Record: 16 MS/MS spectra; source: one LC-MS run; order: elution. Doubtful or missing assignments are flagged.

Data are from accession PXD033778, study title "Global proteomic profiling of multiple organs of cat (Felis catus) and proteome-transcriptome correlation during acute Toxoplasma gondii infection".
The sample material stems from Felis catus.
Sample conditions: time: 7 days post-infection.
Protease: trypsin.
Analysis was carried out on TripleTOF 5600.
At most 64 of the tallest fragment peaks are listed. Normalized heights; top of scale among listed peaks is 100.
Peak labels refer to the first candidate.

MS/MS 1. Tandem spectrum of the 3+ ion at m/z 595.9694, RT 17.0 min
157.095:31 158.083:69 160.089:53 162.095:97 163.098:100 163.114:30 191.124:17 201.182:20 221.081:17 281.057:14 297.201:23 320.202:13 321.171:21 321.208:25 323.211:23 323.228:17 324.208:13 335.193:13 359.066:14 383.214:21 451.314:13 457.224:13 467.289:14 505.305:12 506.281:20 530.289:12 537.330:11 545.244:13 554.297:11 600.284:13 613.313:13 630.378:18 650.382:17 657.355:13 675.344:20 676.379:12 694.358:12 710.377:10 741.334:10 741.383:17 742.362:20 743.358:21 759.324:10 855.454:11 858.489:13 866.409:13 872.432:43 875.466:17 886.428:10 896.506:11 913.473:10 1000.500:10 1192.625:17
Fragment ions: none
Shortlist: none found
Neutral mass: 1784.886 Da

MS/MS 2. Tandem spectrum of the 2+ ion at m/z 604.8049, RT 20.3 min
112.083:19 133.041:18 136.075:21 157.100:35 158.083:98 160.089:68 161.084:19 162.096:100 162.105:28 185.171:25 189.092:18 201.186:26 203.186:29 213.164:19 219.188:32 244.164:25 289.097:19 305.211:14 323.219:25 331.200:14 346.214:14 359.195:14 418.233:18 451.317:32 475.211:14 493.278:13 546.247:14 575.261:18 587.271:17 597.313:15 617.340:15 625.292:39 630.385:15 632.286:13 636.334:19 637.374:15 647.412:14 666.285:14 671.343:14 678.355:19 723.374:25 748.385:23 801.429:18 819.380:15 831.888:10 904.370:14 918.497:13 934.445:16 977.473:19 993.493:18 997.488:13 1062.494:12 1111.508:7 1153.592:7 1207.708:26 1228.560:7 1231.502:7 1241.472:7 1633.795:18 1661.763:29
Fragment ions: none
Shortlist: unknown
Neutral mass: 1207.595 Da

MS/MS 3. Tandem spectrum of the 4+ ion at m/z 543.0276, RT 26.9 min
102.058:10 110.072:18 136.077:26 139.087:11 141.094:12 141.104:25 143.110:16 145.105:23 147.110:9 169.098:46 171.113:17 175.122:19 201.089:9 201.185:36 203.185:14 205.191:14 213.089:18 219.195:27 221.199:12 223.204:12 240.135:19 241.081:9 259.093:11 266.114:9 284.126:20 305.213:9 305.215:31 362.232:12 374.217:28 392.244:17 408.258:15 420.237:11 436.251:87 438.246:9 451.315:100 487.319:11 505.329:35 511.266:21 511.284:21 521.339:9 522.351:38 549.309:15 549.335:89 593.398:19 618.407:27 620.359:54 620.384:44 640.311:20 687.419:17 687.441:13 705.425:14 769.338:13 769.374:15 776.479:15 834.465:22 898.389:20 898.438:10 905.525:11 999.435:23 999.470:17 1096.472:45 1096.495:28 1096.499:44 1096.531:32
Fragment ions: 175.122 [y1 +R] | 374.217 [y3 +AQ] | 511.266 [y4 +H] | 640.311 [y5 +E] | 769.374 [y6 +E] | 898.389 [y7 +E] | 999.435 [y8 +T] | 1096.499 [y9 +P] | 436.251 [b1 +[iTRAQ8plex]-M] | 549.335 [b2 +L] | 620.384 [b3 +A] | 834.465 [b5 +VD] | 898.438 [b14²⁺] | 408.258 [a1] | 521.339 [a2] | 240.135 [PAA internal] | 110.072 [immonium H] | 305.213 [tag ion]
Shortlist:
1. [iTRAQ8plex]-MLAVDPAAPTEEEHAQR - secure, 99%
Explained intensity: 34%
Species: Felis catus
Neutral mass: 2168.081 Da

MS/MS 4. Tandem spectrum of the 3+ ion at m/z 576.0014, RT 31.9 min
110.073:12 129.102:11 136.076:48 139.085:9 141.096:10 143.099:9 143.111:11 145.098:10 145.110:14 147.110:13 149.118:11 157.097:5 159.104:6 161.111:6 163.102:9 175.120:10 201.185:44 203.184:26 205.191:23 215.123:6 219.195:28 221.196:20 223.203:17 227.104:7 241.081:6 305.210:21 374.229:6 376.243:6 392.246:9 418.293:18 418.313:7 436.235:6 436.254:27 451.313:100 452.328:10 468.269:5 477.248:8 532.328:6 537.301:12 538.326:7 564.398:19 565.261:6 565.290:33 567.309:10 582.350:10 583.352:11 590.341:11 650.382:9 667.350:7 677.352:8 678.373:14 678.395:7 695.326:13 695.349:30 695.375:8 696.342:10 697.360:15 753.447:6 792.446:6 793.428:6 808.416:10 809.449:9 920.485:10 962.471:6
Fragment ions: none
Shortlist: no reliable match
Neutral mass: 1724.982 Da

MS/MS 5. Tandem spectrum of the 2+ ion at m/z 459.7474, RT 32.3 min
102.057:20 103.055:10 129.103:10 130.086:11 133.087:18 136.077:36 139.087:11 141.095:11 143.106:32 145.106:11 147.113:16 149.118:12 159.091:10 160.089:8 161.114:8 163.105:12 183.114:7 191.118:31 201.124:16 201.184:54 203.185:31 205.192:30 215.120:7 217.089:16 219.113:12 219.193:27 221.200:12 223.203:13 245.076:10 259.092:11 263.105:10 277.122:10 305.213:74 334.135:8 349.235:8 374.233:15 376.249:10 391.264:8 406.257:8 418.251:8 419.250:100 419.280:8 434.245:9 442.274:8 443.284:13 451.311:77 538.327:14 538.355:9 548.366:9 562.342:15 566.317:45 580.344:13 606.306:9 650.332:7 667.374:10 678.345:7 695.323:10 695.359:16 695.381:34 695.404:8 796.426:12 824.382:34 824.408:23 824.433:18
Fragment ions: none
Shortlist: no peptide assigned
Neutral mass: 917.480 Da

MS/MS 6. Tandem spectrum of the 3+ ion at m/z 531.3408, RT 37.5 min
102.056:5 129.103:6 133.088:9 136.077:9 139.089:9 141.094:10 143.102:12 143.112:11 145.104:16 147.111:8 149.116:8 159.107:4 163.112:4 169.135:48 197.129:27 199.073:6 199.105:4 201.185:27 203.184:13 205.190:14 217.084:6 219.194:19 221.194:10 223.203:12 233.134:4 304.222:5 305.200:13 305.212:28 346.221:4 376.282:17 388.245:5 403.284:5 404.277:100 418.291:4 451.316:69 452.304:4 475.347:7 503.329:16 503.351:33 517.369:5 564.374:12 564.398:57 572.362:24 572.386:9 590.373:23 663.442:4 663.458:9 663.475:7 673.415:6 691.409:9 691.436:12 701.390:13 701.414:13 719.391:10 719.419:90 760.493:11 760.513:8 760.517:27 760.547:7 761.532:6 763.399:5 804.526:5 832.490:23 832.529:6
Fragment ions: none
Shortlist: not identified
Neutral mass: 1591.001 Da

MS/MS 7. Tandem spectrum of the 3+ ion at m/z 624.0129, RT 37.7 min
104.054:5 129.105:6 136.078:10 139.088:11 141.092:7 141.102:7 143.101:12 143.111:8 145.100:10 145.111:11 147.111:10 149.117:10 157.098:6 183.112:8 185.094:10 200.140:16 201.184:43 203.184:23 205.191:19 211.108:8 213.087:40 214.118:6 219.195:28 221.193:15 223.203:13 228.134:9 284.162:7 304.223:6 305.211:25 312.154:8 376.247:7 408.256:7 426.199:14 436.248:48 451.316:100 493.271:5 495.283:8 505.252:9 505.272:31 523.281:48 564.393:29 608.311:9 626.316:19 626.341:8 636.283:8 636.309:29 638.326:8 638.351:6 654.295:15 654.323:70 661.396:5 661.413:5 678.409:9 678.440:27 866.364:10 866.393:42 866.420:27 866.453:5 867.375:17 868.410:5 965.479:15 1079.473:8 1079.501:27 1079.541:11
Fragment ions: 451.316 [y1 +K[iTRAQ8plex]] | 564.393 [y2 +L] | 678.440 [y3 +N] | 436.248 [b1 +[iTRAQ8plex]-M] | 523.281 [b2 +S] | 654.323 [b3 +M] | 866.393 [b5 +PD] | 965.479 [b6 +V] | 1079.501 [b7 +N] | 661.413 [y3-NH3] | 505.272 [b2-H2O] | 636.309 [b3-H2O] | 408.256 [a1] | 495.283 [a2] | 626.341 [a3] | 200.140 [NL-CO internal] | 213.087 [PD internal] | 214.118 [VN internal] | 228.134 [NL internal] | 312.154 [PDV internal] | 104.054 [immonium M] | 305.211 [tag ion]
Shortlist:
1. [iTRAQ8plex]-MSMPDVNLNLK[iTRAQ8plex] - secure, 99%
Explained intensity: 55%
Species: Felis catus
Neutral mass: 1869.017 Da

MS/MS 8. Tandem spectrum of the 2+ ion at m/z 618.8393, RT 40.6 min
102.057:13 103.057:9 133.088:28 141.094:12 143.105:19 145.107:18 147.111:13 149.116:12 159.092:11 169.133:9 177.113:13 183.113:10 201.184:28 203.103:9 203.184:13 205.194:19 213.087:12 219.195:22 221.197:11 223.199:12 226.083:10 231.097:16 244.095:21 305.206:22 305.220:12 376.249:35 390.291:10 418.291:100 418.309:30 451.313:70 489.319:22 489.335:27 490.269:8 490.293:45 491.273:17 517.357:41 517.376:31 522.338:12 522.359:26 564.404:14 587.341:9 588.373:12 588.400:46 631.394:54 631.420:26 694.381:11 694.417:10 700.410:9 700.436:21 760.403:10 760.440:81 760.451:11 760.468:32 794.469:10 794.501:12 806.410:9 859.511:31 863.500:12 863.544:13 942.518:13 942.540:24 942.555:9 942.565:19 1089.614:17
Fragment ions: none
Shortlist: no reliable match
Neutral mass: 1235.664 Da

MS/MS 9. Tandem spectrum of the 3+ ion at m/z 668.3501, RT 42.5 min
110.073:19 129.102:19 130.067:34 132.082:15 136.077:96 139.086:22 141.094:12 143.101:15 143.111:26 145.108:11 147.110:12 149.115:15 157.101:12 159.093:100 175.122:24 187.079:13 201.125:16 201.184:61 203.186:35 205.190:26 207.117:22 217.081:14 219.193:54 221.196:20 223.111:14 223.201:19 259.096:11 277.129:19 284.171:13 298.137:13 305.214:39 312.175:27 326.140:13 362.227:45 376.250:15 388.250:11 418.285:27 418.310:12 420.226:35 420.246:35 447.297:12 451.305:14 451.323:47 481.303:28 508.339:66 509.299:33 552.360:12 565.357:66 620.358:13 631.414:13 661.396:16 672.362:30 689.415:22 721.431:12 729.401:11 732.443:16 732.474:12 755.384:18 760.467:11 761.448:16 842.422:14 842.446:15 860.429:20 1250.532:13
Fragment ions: none
Shortlist: unidentified
Neutral mass: 2002.028 Da

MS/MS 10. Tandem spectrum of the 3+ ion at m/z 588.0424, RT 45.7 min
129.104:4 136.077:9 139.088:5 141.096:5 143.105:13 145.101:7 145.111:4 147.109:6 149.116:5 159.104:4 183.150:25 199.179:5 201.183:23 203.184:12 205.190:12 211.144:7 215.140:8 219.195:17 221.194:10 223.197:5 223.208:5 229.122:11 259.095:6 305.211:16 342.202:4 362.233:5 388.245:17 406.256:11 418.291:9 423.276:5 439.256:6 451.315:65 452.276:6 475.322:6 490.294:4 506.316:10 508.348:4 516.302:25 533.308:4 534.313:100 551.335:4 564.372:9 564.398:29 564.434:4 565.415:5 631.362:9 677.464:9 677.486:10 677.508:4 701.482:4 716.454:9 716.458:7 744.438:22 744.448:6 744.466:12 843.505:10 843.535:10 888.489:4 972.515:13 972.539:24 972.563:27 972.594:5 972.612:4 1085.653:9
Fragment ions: 451.315 [y1 +K[iTRAQ8plex]] | 564.398 [y2 +L] | 677.486 [y3 +L] | 406.256 [b1 +[iTRAQ8plex]-T] | 534.313 [b2 +Q] | 631.362 [b3 +P] | 744.448 [b4 +I] | 843.535 [b5 +V] | 972.563 [b6 +E] | 1085.653 [b7 +I] | 516.302 [b2-H2O] | 506.316 [a2] | 716.458 [a4] | 183.150 [PI-CO internal] | 211.144 [PI internal] | 342.202 [IVE internal] | 305.211 [tag ion]
Shortlist:
1. [iTRAQ8plex]-TQPIVEILLK[iTRAQ8plex] - favoured, 75%
2. [iTRAQ8plex]-TQPILDILLK[iTRAQ8plex] - outside chance, 25%
Neutral mass: 1761.105 Da

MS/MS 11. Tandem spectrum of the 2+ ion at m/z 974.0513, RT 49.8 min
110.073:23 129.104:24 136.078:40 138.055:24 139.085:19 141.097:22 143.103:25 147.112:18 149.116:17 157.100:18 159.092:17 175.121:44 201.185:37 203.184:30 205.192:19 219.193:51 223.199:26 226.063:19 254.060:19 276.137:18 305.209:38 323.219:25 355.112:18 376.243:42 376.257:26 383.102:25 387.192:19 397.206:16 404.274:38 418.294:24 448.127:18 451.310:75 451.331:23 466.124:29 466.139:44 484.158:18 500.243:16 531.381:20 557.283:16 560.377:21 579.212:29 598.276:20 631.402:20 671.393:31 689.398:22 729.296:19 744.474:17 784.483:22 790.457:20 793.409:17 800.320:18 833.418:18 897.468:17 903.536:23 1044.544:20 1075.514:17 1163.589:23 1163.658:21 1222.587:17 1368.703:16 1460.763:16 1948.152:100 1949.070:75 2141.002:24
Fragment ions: 451.310 [y1 +K[iTRAQ8plex]] | 671.393 [y3 +GY] | 784.483 [y4 +L] | 1044.544 [y6 +ME] | 376.257 [b1 +[iTRAQ8plex]-A] | 560.377 [b3 +LA] | 689.398 [b4 +E] | 790.457 [b5 +T] | 903.536 [b6 +L] | 136.078 [immonium Y] | 305.209 [tag ion]
Shortlist:
1. [iTRAQ8plex]-ALAETLMELGYK[iTRAQ8plex] - secure, 99%
Explained intensity: 20%
Species: Felis catus
Neutral mass: 1946.088 Da

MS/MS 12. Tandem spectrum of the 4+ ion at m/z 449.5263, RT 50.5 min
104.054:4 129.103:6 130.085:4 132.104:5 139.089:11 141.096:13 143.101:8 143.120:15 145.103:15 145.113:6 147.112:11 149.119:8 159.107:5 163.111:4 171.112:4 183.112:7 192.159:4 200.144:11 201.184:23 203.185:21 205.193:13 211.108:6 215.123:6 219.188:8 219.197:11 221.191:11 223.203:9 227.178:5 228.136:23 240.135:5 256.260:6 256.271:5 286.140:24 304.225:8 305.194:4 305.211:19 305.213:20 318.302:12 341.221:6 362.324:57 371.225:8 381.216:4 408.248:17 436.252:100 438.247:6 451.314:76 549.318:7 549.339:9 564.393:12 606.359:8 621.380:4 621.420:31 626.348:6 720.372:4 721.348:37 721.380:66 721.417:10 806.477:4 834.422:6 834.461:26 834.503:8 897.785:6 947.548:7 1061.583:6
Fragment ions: 451.314 [y1 +K[iTRAQ8plex]] | 564.393 [y2 +L] | 621.420 [y3 +G] | 436.252 [b1 +[iTRAQ8plex]-M] | 549.339 [b2 +I] | 606.359 [b3 +G] | 721.380 [b4 +D] | 834.461 [b5 +I] | 947.548 [b6 +I] | 1061.583 [b7 +N] | 408.248 [a1] | 286.140 [IGD internal] | 104.054 [immonium M] | 305.211 [tag ion]
Shortlist:
1. [iTRAQ8plex]-MIGDIINLGLK[iTRAQ8plex] - secure, 99%
Explained intensity: 45%
Species: Felis catus
Neutral mass: 1794.076 Da

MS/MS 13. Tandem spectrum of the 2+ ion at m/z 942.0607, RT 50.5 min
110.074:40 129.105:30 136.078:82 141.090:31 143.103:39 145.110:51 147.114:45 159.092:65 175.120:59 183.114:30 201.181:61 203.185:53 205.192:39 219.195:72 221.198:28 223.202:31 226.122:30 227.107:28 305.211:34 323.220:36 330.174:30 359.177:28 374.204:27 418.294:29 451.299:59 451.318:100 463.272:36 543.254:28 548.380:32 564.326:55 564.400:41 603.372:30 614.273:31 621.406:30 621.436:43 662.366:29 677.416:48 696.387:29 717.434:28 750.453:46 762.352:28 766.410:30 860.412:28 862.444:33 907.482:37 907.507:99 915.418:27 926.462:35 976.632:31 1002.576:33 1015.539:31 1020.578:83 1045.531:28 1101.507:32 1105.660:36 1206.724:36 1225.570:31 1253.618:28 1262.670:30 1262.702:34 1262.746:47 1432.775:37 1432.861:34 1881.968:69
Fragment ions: 451.318 [y1 +K[iTRAQ8plex]] | 564.400 [y2 +L] | 621.436 [y3 +G] | 750.453 [y4 +E] | 976.632 [y6 +IL] | 1105.660 [y7 +E] | 1206.724 [y8 +T] | 564.326 [b3 +[iTRAQ8plex]-GTT] | 677.416 [b4 +L] | 907.507 [b6 +TE] | 1020.578 [b7 +I] | 1262.702 [b9 +LE] | 1002.576 [b7-H2O] | 305.211 [tag ion]
Shortlist:
1. [iTRAQ8plex]-GTTLTEILEGLK[iTRAQ8plex] - secure, 99%
Explained intensity: 28%
Species: Felis catus
Neutral mass: 1882.107 Da

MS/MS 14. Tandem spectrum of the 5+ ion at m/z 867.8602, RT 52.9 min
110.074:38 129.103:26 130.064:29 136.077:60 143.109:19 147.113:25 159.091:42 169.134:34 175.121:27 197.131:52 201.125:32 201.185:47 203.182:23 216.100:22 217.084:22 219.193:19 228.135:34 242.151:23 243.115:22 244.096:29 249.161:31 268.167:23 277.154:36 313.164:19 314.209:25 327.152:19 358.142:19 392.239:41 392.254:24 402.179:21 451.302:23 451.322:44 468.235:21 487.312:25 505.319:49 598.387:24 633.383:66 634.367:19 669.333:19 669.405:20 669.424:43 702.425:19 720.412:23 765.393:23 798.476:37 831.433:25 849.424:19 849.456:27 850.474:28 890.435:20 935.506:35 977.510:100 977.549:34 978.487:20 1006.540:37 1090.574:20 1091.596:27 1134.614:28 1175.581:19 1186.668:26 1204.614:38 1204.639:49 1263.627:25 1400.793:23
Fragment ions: 451.322 [y1 +K[iTRAQ8plex]] | 598.387 [y2 +F] | 669.424 [y3 +A] | 798.476 [y4 +E] | 935.506 [y5 +H] | 1006.540 [y6 +A] | 1134.614 [y7 +Q] | 392.239 [b1 +[iTRAQ8plex]-S] | 505.319 [b2 +I] | 633.383 [b3 +Q] | 720.412 [b4 +S] | 849.456 [b5 +E] | 977.510 [b6 +Q] | 1204.639 [b8 +IN] | 1400.793 [b10 +PV] | 487.312 [b2-H2O] | 831.433 [b5-H2O] | 669.333 [PVAWTN internal] | 110.074 [immonium H] | 136.077 [immonium Y] | 159.091 [immonium W]
Shortlist:
1. [iTRAQ8plex]-SIQSEQINPVAWTNLGVLYLANENIEQAHEAFK[iTRAQ8plex] - probable, 90%
Explained intensity: 43%
Species: Felis catus
Neutral mass: 4334.265 Da

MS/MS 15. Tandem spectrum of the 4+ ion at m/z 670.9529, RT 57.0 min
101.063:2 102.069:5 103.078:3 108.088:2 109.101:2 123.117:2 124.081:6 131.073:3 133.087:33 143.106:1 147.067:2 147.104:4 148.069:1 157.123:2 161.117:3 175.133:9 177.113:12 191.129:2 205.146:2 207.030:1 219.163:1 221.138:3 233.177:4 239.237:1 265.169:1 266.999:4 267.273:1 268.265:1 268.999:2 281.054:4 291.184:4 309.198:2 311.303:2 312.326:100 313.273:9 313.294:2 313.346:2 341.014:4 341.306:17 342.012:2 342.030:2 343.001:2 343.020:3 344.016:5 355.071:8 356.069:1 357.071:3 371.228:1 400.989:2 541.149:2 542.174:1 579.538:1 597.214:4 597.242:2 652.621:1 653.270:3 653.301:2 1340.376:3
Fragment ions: none
Shortlist: no peptide assigned
Neutral mass: 2679.782 Da

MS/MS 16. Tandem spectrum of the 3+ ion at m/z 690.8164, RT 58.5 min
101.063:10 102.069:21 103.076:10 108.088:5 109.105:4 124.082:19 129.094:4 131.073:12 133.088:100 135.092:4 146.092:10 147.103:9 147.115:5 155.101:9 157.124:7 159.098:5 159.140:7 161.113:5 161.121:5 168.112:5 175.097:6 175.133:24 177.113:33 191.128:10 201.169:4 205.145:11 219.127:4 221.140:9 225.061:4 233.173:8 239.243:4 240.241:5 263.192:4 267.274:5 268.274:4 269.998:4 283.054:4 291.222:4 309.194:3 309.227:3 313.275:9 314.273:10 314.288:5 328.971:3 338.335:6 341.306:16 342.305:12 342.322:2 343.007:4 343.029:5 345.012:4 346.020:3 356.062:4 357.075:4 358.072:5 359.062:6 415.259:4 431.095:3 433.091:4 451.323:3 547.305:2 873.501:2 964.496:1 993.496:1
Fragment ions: none
Shortlist: unidentified
Neutral mass: 2069.427 Da